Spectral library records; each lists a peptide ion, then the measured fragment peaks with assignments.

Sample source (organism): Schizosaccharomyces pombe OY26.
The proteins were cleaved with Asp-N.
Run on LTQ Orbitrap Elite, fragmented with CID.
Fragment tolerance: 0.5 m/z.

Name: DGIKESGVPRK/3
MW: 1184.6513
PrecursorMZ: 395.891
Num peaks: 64
128.97 7
175.06 6
195.24 3
198.24 3
200.59 18 y3^2
210.01 5
240.14 3
254.11 15
255.10 3
272.15 42 b5^2
273.11 5
286.12 3
303.25 3 y2
313.46 4
322.22 35 y6^2
323.01 4
335.28 4
338.68 5
346.77 5
351.92 4
357.68 90 y10^3
358.66 3
360.10 3
361.38 3
362.36 3
366.28 4
369.02 5
370.92 6
400.27 100 y3
401.25 24 y3 iso1
402.22 5
429.09 10
433.50 53
434.70 4
436.14 11
441.30 3
443.44 8
447.80 33
450.91 29 y8^2
454.73 3
459.16 4
464.95 13
468.40 4
473.26 4
499.19 3
501.31 5
507.27 11 y9^2
515.34 4
520.50 6
521.59 14
529.50 8
533.37 3
535.95 8 y10^2
540.54 4
543.18 7 b5
545.25 8
556.36 4 y5
564.56 4
572.30 6
669.31 9 b7-18
670.33 4 b7-18 iso1
687.29 42 b7
688.29 12 b7 iso1
786.33 3 b8
ID confidence: secure, 99%

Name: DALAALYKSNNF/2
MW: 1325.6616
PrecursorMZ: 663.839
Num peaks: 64
300.09 12 b3
371.14 14 b4
442.19 23 b5
555.33 34 b6
581.58 38 b11^2
609.26 27 y5
617.17 29
626.18 15
634.61 16
683.35 13
690.33 12
693.88 14
694.65 50
704.06 11
704.80 14
706.37 18
707.48 35
710.55 26
711.93 11
716.37 14
718.45 36 b7
719.39 14 b7 iso1
721.53 31
723.77 31
725.09 13
725.70 100
728.86 31
730.10 13
732.32 22
733.29 11
734.33 17
735.05 14
735.80 18
737.62 28
739.37 12
740.61 21
743.48 17
745.16 13
746.27 11
751.37 22
755.22 23
769.26 25
772.36 68 y6
773.44 23 y6 iso1
774.76 14
784.99 12
786.20 13
791.56 16
793.71 81
795.76 14
808.11 26
813.42 18
816.19 13
822.31 25
841.26 16
846.60 16
852.15 24
868.24 11
880.03 12
885.43 31 y7
921.55 15
924.96 12
956.43 16 y8
1027.43 12 y9
ID confidence: secure, 99%